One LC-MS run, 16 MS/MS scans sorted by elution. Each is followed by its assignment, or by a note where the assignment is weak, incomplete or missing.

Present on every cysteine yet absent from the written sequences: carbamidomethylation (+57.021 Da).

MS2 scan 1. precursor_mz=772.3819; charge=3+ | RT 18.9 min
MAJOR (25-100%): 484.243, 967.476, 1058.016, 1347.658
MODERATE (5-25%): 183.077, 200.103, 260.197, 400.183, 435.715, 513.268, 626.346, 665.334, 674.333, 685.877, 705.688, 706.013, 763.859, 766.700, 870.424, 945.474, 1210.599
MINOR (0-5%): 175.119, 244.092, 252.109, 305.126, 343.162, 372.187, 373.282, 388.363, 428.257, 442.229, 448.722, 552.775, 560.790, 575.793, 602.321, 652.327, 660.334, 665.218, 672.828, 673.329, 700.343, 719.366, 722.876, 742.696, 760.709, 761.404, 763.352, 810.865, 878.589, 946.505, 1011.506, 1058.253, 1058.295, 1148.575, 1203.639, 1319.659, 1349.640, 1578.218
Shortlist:
1. AQPIQRPSCATHPPNCAPGVR isolated at M+1: 0.90
Mods: only the fixed ones; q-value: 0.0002; Protein: Cartilage oligomeric matrix protein (PSYICH_LOCUS14746, A0A9P0D3E7); Organism: Psylliodes chrysocephalus; Measured neutral mass: 2314.124 Da (M+1 peak)
Matched peaks: [(175.119, "y1"), (428.257, "y4"), (870.424, "y8"), (435.715, "y8^2+"), (967.476, "y9"), (484.243, "y9^2+"), (552.775, "y10^2+"), (810.865, "y15^2+"), (673.329, "y18^3+"), (1058.016, "y19^2+"), (200.103, "b2"), (1210.599, "b11"), (1347.658, "b12"), (674.333, "b12^2+"), (183.077, "b2-NH3"), (665.334, "b12-H2O^2+"), (1319.659, "a12")]

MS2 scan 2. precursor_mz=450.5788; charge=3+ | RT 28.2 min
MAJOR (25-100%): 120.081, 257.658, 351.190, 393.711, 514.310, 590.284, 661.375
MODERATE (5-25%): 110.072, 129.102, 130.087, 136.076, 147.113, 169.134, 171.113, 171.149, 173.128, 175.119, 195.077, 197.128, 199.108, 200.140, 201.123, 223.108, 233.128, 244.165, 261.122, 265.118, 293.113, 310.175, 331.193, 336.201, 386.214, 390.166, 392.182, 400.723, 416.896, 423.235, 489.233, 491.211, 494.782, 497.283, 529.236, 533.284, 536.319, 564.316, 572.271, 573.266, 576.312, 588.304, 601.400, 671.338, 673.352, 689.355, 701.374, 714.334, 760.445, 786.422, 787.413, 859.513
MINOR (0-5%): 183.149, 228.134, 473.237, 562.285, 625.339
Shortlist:
1. IGDKDNAVITFR isolated at M+1: 0.75
Measured neutral mass: 1348.715 Da (M+1 peak)
Matched peaks: [(175.119, "y1"), (423.235, "y3"), (536.319, "y4"), (171.113, "b2"), (199.108, "b4-NH3^2+"), (120.081, "immonium F")]

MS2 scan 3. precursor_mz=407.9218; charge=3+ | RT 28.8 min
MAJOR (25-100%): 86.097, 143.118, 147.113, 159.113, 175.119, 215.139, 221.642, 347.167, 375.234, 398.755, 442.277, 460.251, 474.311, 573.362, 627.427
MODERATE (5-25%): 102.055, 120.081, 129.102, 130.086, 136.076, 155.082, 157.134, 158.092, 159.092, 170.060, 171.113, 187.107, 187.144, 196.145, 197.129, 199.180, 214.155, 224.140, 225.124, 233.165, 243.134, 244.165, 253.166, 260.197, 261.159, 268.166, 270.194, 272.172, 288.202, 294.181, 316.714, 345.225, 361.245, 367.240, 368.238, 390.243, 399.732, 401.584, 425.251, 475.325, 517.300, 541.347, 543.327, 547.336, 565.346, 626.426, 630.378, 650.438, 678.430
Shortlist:
1. IRPPTLTPGIR isolated at M+1: 0.99
Mods: none; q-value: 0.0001; Protein: Phosphoserine phosphatase (PSYICH_LOCUS497, A0A9P0CCH7); Organism: Psylliodes chrysocephalus; Measured neutral mass: 1220.744 Da (M+1 peak)
Matched peaks: [(175.119, "y1"), (288.202, "y2"), (345.225, "y3"), (442.277, "y4"), (221.642, "y4^2+"), (543.327, "y5"), (270.194, "b2"), (565.346, "b5"), (678.430, "b6"), (390.243, "b7^2+"), (158.092, "y1-NH3"), (425.251, "y4-NH3"), (253.166, "b2-NH3"), (224.140, "b4-NH3^2+"), (547.336, "b5-H2O"), (650.438, "a6"), (401.584, "parent-H2O^3+"), (268.166, "internal PGI"), (86.097, "immonium L/I")]

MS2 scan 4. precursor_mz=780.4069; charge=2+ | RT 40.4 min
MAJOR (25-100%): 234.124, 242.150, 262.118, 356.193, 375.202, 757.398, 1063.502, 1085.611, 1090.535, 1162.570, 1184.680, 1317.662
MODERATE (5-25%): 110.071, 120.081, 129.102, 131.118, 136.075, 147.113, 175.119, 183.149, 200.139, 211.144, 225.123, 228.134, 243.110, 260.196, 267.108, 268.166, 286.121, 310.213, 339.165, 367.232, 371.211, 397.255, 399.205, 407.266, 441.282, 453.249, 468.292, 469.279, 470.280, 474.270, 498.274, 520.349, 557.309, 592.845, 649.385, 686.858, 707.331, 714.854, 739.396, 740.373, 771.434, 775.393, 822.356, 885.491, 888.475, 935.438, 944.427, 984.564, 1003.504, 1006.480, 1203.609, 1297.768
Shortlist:
1. LQNISDICFAHIK isolated at M+1: 0.99
Mods: only the fixed ones; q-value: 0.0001; Protein: Uncharacterized protein (PSYICH_LOCUS10808, A0A9P0GJ84); Organism: Psylliodes chrysocephalus; Measured neutral mass: 1558.799 Da (M+1 peak)
Matched peaks: [(147.113, "y1"), (260.196, "y2"), (397.255, "y3"), (468.292, "y4"), (775.393, "y6"), (888.475, "y7"), (1003.504, "y8"), (1090.535, "y9"), (1203.609, "y10"), (1317.662, "y11"), (242.150, "b2"), (356.193, "b3"), (469.279, "b4"), (129.102, "y1-H2O"), (714.854, "y12-NH3^2+"), (225.123, "b2-NH3"), (339.165, "b3-NH3"), (441.282, "a4"), (110.071, "immonium H"), (120.081, "immonium F")]

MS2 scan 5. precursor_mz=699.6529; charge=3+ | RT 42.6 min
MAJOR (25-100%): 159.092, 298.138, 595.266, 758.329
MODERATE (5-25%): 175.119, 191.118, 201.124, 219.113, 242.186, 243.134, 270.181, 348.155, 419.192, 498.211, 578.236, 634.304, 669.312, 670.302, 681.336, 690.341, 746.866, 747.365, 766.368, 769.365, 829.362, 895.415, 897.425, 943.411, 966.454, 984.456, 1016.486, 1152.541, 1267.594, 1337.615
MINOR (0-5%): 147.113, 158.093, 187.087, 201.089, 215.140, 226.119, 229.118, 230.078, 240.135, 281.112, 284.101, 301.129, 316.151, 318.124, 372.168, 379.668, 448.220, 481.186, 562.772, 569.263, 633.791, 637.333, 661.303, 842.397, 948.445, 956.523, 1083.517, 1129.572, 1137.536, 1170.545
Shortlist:
1. N(deam)PFDEPGAPGHLQATDWDK isolated at M+1: 0.45
2. NPFDEPGAPGHLQATDWDK isolated at M+2: 0.10
A deamidated peptide is hard to tell from a heavier isotope of the unmodified one.
Measured neutral mass: 2095.937 Da (M+1 peak)
Matched peaks (best match): [(147.113, "y1"), (448.220, "y3"), (1170.545, "y10"), (1267.594, "y11"), (634.304, "y11^2+"), (746.866, "y14^2+"), (1152.541, "y10-H2O"), (661.303, "y12-NH3^2+"), (159.092, "immonium W"), (747.365, "y14^2+ iso1")]

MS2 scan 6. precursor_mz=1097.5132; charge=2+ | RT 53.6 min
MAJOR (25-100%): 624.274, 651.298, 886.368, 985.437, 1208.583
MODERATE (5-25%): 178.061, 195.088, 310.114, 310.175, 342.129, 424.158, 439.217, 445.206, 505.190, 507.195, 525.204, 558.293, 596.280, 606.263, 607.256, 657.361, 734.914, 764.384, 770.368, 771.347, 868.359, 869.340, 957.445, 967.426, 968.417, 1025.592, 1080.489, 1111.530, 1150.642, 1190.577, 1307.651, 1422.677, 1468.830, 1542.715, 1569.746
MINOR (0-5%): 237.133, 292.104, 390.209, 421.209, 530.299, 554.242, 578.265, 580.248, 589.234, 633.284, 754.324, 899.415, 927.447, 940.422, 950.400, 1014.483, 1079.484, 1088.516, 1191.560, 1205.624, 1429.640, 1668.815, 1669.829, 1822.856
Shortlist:
1. GHDNTVFDVPPSYIPDEYK isolated at M+1: 0.99
Mods: none; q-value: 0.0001; Protein: Tyrosinase copper-binding domain-containing protein (PSYICH_LOCUS2862, A0A9P0CNQ5); Organism: Psylliodes chrysocephalus; Measured neutral mass: 2193.012 Da (M+1 peak)
Matched peaks: [(310.175, "y2"), (439.217, "y3"), (554.242, "y4"), (651.298, "y5"), (764.384, "y6"), (927.447, "y7"), (1014.483, "y8"), (1111.530, "y9"), (1208.583, "y10"), (1307.651, "y11"), (1422.677, "y12"), (1569.746, "y13"), (1668.815, "y14"), (195.088, "b2"), (310.114, "b3"), (424.158, "b4"), (525.204, "b5"), (624.274, "b6"), (771.347, "b7"), (886.368, "b8"), (985.437, "b9"), (1429.640, "b13"), (1542.715, "b14"), (421.209, "y3-H2O"), (633.284, "y5-H2O"), (1190.577, "y10-H2O"), (1191.560, "y10-NH3"), (596.280, "y10-NH3^2+"), (292.104, "b3-H2O"), (507.195, "b5-H2O"), (606.263, "b6-H2O"), (868.359, "b8-H2O"), (869.340, "b8-NH3"), (967.426, "b9-H2O"), (968.417, "b9-NH3"), (957.445, "a9"), (342.129, "internal PDE"), (445.206, "internal PPSY"), (505.190, "internal PDEY"), (558.293, "internal PPSYI"), (1669.829, "y14 iso1")]

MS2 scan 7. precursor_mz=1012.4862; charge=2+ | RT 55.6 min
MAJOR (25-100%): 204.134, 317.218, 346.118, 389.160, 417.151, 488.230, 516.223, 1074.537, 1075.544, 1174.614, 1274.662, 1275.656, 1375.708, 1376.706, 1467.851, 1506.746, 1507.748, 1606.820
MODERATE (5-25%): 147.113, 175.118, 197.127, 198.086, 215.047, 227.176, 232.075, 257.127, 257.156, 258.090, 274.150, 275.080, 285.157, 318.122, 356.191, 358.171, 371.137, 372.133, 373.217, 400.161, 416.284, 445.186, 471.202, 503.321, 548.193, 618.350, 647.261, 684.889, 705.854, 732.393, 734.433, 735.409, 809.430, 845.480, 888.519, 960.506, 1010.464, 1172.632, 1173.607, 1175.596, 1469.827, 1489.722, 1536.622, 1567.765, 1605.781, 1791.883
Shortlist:
1. ACGGAVMTTVNDLNDSVLGK isolated at M+2: 0.99
Mods: only the fixed ones; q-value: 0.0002; Measured neutral mass: 2022.958 Da (M+2 peak)
Matched peaks: [(147.113, "y1"), (204.134, "y2"), (317.218, "y3"), (416.284, "y4"), (503.321, "y5"), (618.350, "y6"), (732.393, "y7"), (845.480, "y8"), (960.506, "y9"), (1074.537, "y10"), (1173.607, "y11"), (1274.662, "y12"), (1375.708, "y13"), (1506.746, "y14"), (232.075, "b2"), (346.118, "b4"), (417.151, "b5"), (516.223, "b6"), (647.261, "b7"), (1489.722, "y14-NH3"), (318.122, "a4"), (389.160, "a5"), (488.230, "a6"), (275.080, "internal CGG"), (285.157, "internal GGAV"), (1075.544, "y10 iso1"), (1174.614, "y11 iso1"), (1275.656, "y12 iso1"), (1376.706, "y13 iso1"), (1507.748, "y14 iso1")]

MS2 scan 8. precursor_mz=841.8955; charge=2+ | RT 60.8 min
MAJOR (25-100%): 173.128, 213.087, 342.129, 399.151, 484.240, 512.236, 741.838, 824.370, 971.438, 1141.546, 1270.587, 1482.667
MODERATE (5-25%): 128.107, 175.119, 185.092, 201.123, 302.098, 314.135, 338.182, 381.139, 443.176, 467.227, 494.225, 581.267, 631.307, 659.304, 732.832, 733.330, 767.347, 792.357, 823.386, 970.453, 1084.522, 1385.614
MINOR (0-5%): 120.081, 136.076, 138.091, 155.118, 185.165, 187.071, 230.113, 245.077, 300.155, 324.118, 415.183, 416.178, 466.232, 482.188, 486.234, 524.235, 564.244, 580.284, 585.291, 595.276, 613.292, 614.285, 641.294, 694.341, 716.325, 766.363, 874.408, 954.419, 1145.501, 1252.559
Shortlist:
1. VTPDEGLFGWNQ(deam)YR: 0.98
Mods: deamidation on Q12; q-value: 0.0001; Protein: Uncharacterized protein (PSYICH_LOCUS1702, A0A9P0CBI3); Organism: Psylliodes chrysocephalus; Measured neutral mass: 1681.776 Da
Matched peaks: [(175.119, "y1"), (338.182, "y2"), (467.227, "y3"), (581.267, "y4"), (767.347, "y5"), (824.370, "y6"), (971.438, "y7"), (1084.522, "y8"), (1141.546, "y9"), (1270.587, "y10"), (1385.614, "y11"), (1482.667, "y12"), (741.838, "y12^2+"), (792.357, "y13^2+"), (201.123, "b2"), (564.244, "y4-NH3"), (954.419, "y7-NH3"), (732.832, "y12-H2O^2+"), (733.330, "y12-NH3^2+"), (524.235, "b5-H2O"), (694.341, "b7-H2O"), (173.128, "a2"), (185.092, "internal PD-CO"), (187.071, "internal EG"), (213.087, "internal PD"), (245.077, "internal DE"), (300.155, "internal EGL"), (302.098, "internal DEG"), (314.135, "internal TPD"), (324.118, "internal PDE-H2O"), (342.129, "internal PDE"), (399.151, "internal PDEG"), (415.183, "internal DEGL"), (443.176, "internal TPDE"), (512.236, "internal PDEGL"), (659.304, "internal PDEGLF"), (120.081, "immonium F"), (136.076, "immonium Y")]

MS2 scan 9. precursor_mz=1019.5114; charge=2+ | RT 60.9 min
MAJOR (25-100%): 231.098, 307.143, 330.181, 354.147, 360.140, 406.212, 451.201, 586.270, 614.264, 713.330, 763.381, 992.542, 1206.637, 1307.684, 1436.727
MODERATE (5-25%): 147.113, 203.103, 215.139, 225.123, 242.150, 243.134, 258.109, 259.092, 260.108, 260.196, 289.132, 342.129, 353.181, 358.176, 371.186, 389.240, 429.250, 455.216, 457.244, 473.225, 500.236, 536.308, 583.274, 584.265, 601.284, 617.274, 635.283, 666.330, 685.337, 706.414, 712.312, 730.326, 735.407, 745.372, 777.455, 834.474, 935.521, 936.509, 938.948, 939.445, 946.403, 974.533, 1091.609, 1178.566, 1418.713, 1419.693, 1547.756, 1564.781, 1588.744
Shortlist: none found
Measured neutral mass: 2037.008 Da

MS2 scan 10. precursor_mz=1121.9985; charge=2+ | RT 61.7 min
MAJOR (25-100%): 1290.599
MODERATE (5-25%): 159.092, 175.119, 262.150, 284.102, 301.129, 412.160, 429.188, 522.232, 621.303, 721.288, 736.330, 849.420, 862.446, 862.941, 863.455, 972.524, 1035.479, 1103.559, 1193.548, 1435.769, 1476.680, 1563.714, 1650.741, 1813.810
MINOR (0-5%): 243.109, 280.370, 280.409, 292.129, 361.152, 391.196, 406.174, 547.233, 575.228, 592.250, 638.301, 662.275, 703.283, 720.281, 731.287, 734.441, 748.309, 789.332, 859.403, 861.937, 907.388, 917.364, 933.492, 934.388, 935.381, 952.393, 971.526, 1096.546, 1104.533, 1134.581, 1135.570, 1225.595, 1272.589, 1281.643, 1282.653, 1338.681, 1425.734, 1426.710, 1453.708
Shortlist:
1. WNQYSSWPASGEIDVMESR isolated at M+1: 0.99
Mods: none; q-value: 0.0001; Protein: GH16 domain-containing protein (PSYICH_LOCUS6315, A0A9P0CW18); Organism: Psylliodes chrysocephalus; Measured neutral mass: 2241.982 Da (M+1 peak)
Matched peaks: [(175.119, "y1"), (262.150, "y2"), (391.196, "y3"), (522.232, "y4"), (621.303, "y5"), (736.330, "y6"), (849.420, "y7"), (1035.479, "y9"), (1193.548, "y11"), (1290.599, "y12"), (1476.680, "y13"), (1563.714, "y14"), (1650.741, "y15"), (1813.810, "y16"), (301.129, "b2"), (429.188, "b3"), (592.250, "b4"), (952.393, "b7"), (1272.589, "y12-H2O"), (284.102, "b2-NH3"), (412.160, "b3-NH3"), (575.228, "b4-NH3"), (748.309, "b6-H2O"), (934.388, "b7-H2O"), (243.109, "internal NQ"), (292.129, "internal QY"), (361.152, "internal SSW"), (406.174, "internal NQY"), (159.092, "immonium W")]

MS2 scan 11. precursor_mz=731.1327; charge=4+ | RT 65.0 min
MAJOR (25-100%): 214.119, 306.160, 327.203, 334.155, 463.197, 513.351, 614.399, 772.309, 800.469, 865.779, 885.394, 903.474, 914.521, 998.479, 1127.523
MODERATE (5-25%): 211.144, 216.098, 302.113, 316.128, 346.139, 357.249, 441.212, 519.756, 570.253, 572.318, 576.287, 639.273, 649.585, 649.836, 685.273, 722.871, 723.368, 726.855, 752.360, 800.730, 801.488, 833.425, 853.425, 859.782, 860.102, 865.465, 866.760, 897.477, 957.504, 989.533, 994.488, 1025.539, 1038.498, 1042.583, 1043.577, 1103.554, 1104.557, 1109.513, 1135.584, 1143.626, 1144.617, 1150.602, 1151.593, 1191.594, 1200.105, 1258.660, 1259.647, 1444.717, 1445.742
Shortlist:
1. NVLPVQ(deam)GYHGIQGLWDTQNWTPLKR: 0.50
2. NVLPVQGYHGIQ(deam)GLWDTQNWTPLKR: 0.30
3. NVLPVQGYHGIQGLWDTQNWTPLKR isolated at M+1: 0.10
Protein: Uncharacterized protein (PSYICH_LOCUS1702, A0A9P0CBI3); Organism: Psylliodes chrysocephalus; Measured neutral mass: 2920.502 Da
Matched peaks (best match): [(513.351, "y4"), (614.399, "y5"), (800.469, "y6"), (914.521, "y7"), (1042.583, "y8"), (1143.626, "y9"), (572.318, "y9^2+"), (1258.660, "y10"), (1444.717, "y11"), (722.871, "y11^2+"), (1025.539, "y17^2+"), (1135.584, "y19^2+"), (1200.105, "y20^2+"), (833.425, "y21^3+"), (865.779, "y22^3+"), (649.585, "y22^4+"), (903.474, "y23^3+"), (214.119, "b2"), (327.203, "b3"), (1191.594, "y20-NH3^2+"), (649.836, "y22^4+ iso1"), (723.368, "y11^2+ iso1")]

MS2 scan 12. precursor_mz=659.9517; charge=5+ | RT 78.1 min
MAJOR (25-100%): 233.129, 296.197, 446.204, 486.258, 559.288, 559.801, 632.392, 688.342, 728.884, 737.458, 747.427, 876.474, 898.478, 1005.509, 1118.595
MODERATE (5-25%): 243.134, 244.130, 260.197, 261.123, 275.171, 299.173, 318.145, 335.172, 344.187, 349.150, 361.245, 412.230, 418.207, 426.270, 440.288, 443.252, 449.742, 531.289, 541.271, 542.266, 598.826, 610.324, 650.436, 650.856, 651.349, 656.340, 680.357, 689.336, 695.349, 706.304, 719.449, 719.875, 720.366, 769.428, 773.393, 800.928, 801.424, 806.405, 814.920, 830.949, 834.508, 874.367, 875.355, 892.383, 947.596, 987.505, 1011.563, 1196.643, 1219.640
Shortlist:
1. ITFDDNWPSIKPTLPIPYGQLPIFEHAGK isolated at M+1: 0.99
Mods: none; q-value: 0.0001; Protein: glutathione transferase (PSYICH_LOCUS2008, A0A9P0G7A7); Organism: Psylliodes chrysocephalus; Measured neutral mass: 3294.722 Da (M+1 peak)
Matched peaks: [(275.171, "y3"), (412.230, "y4"), (541.271, "y5"), (688.342, "y6"), (801.424, "y7"), (898.478, "y8"), (449.742, "y8^2+"), (1011.563, "y9"), (1196.643, "y11"), (598.826, "y11^2+"), (680.357, "y12^2+"), (728.884, "y13^2+"), (486.258, "y13^3+"), (769.428, "y21^3+"), (706.304, "b6"), (892.383, "b7"), (814.920, "b14^2+"), (719.875, "y13-H2O^2+"), (720.366, "y13-NH3^2+"), (874.367, "b7-H2O"), (875.355, "b7-NH3"), (806.405, "b14-NH3^2+"), (656.340, "parent-NH3^5+"), (299.173, "internal GQL"), (318.145, "internal PYG"), (349.150, "internal YGQ"), (426.270, "internal PSIK"), (440.288, "internal IKPT"), (446.204, "internal PYGQ"), (559.288, "internal PYGQL"), (695.349, "internal PIFEHA")]

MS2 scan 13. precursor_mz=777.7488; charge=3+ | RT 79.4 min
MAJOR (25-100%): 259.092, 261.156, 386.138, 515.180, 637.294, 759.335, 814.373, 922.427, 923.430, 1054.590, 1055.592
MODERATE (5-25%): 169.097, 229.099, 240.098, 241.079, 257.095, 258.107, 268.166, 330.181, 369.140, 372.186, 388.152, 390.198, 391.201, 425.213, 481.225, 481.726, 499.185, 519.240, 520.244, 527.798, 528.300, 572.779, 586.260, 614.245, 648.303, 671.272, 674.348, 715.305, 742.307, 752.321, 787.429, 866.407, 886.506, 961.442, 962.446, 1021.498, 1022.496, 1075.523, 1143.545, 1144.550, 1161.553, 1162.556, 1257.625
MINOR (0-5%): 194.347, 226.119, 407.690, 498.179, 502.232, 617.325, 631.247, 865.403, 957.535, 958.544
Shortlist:
1. HGLDYEVFLSLPAVIGANGVEK isolated at M+3: 0.99
Mods: none; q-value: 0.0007; Protein: L-lactate dehydrogenase (PSYICH_LOCUS23, A0A9P0CCN5); Organism: Psylliodes chrysocephalus; Measured neutral mass: 2330.225 Da (M+3 peak)
Matched peaks: [(617.325, "y6"), (674.348, "y7"), (787.429, "y8"), (886.506, "y9"), (957.535, "y10"), (1054.590, "y11"), (527.798, "y11^2+"), (586.260, "b5"), (715.305, "b6"), (814.373, "b7"), (407.690, "b7^2+"), (961.442, "b8"), (481.225, "b8^2+"), (1161.553, "b10"), (1143.545, "b10-H2O"), (268.166, "internal PAV"), (481.726, "b8^2+ iso1"), (528.300, "y11^2+ iso1"), (958.544, "y10 iso1"), (962.446, "b8 iso1"), (1055.592, "y11 iso1"), (1144.550, "b10-H2O iso1"), (1162.556, "b10 iso1")]

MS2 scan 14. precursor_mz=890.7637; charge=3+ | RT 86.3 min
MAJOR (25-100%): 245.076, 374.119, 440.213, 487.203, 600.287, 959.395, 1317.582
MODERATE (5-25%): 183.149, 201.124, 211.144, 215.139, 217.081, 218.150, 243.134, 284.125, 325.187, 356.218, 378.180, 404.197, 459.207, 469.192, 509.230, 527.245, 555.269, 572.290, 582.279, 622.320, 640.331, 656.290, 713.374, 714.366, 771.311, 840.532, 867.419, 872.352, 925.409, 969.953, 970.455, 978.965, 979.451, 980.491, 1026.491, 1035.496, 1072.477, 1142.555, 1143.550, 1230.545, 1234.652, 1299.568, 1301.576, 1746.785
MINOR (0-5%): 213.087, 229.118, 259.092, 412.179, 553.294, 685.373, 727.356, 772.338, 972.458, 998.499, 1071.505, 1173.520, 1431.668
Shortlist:
1. DEELILPINDSISGTLSTDFMCAK isolated at M+1: 0.99
Mods: only the fixed ones; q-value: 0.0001; Protein: Diphosphomevalonate decarboxylase (PSYICH_LOCUS6226, A0A9P0GBX9); Organism: Psylliodes chrysocephalus; Measured neutral mass: 2669.269 Da (M+1 peak)
Matched peaks: [(218.150, "y2"), (378.180, "y3"), (656.290, "y5"), (771.311, "y6"), (872.352, "y7"), (959.395, "y8"), (1072.477, "y9"), (1173.520, "y10"), (1230.545, "y11"), (1317.582, "y12"), (1746.785, "y16"), (978.965, "y18^2+"), (1035.496, "y19^2+"), (245.076, "b2"), (374.119, "b3"), (487.203, "b4"), (600.287, "b5"), (713.374, "b6"), (201.124, "y2-NH3"), (1299.568, "y12-H2O"), (969.953, "y18-H2O^2+"), (970.455, "y18-NH3^2+"), (1026.491, "y19-H2O^2+"), (469.192, "b4-H2O"), (582.279, "b5-H2O"), (217.081, "a2"), (459.207, "a4"), (572.290, "a5"), (685.373, "a6"), (183.149, "internal LP-CO"), (211.144, "internal LP"), (215.139, "internal TL"), (243.134, "internal EL"), (259.092, "internal EE"), (325.187, "internal PIN"), (356.218, "internal ELI"), (440.213, "internal PIND"), (527.245, "internal PINDS"), (640.331, "internal PINDSI")]

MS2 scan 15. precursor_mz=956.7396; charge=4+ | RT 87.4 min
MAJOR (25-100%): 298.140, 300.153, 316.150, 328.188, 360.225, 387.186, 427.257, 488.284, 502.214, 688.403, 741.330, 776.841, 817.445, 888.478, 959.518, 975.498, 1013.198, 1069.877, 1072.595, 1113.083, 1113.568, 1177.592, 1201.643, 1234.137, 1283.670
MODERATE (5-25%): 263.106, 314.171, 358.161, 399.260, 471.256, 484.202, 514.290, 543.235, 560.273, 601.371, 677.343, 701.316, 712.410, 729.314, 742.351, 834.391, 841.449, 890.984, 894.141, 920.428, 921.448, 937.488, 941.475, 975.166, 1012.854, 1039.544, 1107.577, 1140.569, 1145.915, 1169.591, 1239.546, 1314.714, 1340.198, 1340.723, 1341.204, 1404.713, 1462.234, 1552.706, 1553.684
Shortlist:
1. DSLADLGNLDELVIEFCHVEEIRPGAISNVPMLR isolated at M+2: 0.95
Mods: only the fixed ones; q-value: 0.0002; Protein: Uncharacterized protein (PSYICH_LOCUS15751, A0A9P0GH83); Organism: Psylliodes chrysocephalus; Measured neutral mass: 3822.929 Da (M+2 peak)
Matched peaks: [(712.410, "y13^2+"), (841.449, "y15^2+"), (890.984, "y16^2+"), (959.518, "y17^2+"), (1039.544, "y18^2+"), (1113.083, "y19^2+"), (1177.592, "y20^2+"), (1234.137, "y21^2+"), (1283.670, "y22^2+"), (1340.198, "y23^2+"), (1404.713, "y24^2+"), (1462.234, "y25^2+"), (975.166, "y25^3+"), (1012.854, "y26^3+"), (1107.577, "y29^3+"), (1145.915, "y30^3+"), (1169.591, "y31^3+"), (316.150, "b3"), (387.186, "b4"), (502.214, "b5"), (941.475, "b25^3+"), (1069.877, "b29^3+"), (298.140, "b3-H2O"), (484.202, "b5-H2O"), (300.153, "internal LAD"), (358.161, "internal LDE"), (975.498, "y25^3+ iso1")]

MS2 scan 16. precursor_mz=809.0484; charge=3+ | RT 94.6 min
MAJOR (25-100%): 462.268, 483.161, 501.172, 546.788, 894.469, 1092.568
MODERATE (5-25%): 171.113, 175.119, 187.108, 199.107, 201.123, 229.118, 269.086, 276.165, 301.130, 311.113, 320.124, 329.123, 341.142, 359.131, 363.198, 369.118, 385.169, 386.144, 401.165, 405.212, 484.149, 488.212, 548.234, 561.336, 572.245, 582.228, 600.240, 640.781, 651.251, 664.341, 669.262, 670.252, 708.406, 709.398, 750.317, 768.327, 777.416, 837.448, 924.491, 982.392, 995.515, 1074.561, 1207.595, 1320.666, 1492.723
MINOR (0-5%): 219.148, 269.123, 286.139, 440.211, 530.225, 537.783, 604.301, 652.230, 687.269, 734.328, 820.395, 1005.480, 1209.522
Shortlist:
1. (fo)-NWGDVSVFGDLDPTGEFVVSTR: 0.85
Mods: formylation on the N-terminus; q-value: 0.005; Protein: arginine kinase (PSYICH_LOCUS4145, A0A9P0CNS8); Organism: Psylliodes chrysocephalus; Measured neutral mass: 2424.123 Da
Matched peaks: [(175.119, "y1"), (276.165, "y2"), (363.198, "y3"), (462.268, "y4"), (561.336, "y5"), (708.406, "y6"), (837.448, "y7"), (894.469, "y8"), (995.515, "y9"), (1092.568, "y10"), (546.788, "y10^2+"), (1207.595, "y11"), (604.301, "y11^2+"), (1320.666, "y12"), (1492.723, "y14"), (820.395, "y15^2+"), (329.123, "b2"), (386.144, "b3"), (501.172, "b4"), (600.240, "b5"), (687.269, "b6"), (1074.561, "y10-H2O"), (537.783, "y10-H2O^2+"), (311.113, "b2-H2O"), (369.118, "b3-NH3"), (483.161, "b4-H2O"), (484.149, "b4-NH3"), (582.228, "b5-H2O"), (669.262, "b6-H2O"), (670.252, "b6-NH3"), (768.327, "b7-H2O"), (301.130, "a2"), (572.245, "a5"), (171.113, "internal PT-CO"), (187.108, "internal VS"), (199.107, "internal PT"), (201.123, "internal DL-CO"), (229.118, "internal DL"), (286.139, "internal GDL"), (320.124, "internal FGD"), (385.169, "internal PTGE"), (401.165, "internal GDLD")]

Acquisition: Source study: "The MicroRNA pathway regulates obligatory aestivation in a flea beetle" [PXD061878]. The sample material stems from Psylliodes chrysocephalus. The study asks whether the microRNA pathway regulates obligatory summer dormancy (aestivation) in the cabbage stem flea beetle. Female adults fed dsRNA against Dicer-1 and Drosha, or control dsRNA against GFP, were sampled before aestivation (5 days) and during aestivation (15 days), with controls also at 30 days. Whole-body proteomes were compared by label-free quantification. Sample details: material: whole body, adult females (pool of 4). Protein cleavage by trypsin. Fragment spectra were generated by HCD and measured on Q Exactive.